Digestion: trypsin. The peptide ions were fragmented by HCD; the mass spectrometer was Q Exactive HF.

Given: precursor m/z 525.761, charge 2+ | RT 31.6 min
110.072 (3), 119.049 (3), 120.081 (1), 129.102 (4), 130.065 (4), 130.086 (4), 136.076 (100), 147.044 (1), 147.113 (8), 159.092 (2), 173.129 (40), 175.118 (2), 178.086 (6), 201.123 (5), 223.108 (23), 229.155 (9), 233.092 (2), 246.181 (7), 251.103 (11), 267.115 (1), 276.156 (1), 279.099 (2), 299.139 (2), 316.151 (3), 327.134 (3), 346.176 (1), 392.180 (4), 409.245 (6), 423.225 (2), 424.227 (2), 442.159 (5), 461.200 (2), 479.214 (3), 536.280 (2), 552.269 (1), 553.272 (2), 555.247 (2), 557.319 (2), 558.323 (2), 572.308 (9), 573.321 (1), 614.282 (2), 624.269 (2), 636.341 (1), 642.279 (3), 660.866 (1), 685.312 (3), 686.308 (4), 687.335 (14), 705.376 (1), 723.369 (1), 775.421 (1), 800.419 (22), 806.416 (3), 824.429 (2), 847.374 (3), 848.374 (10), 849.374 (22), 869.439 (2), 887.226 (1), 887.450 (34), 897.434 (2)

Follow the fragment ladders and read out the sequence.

With m/z 525.761 and charge 2+, the precursor has a neutral mass of 1049.507 Da.

Reading from the C-terminal end, the y series starts at water plus a proton (19.018):
y1 147.113: +128.095 = K
y2 246.181: +99.068 = V
y3 409.245: +163.064 = Y
y4 572.308: +163.063 = Y
y5 687.335: +115.027 = D
y6 800.419: +113.084 = L/I
y7 887.450: +87.031 = S
Subtracting the last y ion from MH+: 163.06 = Y

The b series goes from the N-terminus, and its starting value is a proton (1.007):
b2 251.103: +250.096 = a gap, perhaps S + Y
b4 479.214: +228.111 = a gap, perhaps D + L/I, or E + V, or M + P
b5 642.279: +163.065 = Y
From the last b ion to the whole peptide (MH+, less water): 390.23 = a gap, not read here

YSLDYYVK matches; calculated mass 1049.507 Da. These steps cannot tell L from I.

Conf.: almost certain
Annotation: 129.102 -> y1-H2O, 130.086 -> y1-NH3, 136.076 -> immonium Y, 147.113 -> y1, 173.129 -> int SL-CO, 201.123 -> int SL, 223.108 -> a2, 229.155 -> y2-NH3, 233.092 -> b2-H2O, 246.181 -> y2, 251.103 -> b2, 279.099 -> int DY, 299.139 -> int YY-CO, 316.151 -> int SLD, 327.134 -> int YY, 346.176 -> b3-H2O, 392.180 -> int LDY, 409.245 -> y3, 442.159 -> int DYY, 461.200 -> b4-H2O, 479.214 -> b4, 555.247 -> int LDYY, 572.308 -> y4, 614.282 -> a5, 624.269 -> b5-H2O, 642.279 -> b5, 687.335 -> y5, 800.419 -> y6, 869.439 -> y7-H2O, 887.450 -> y7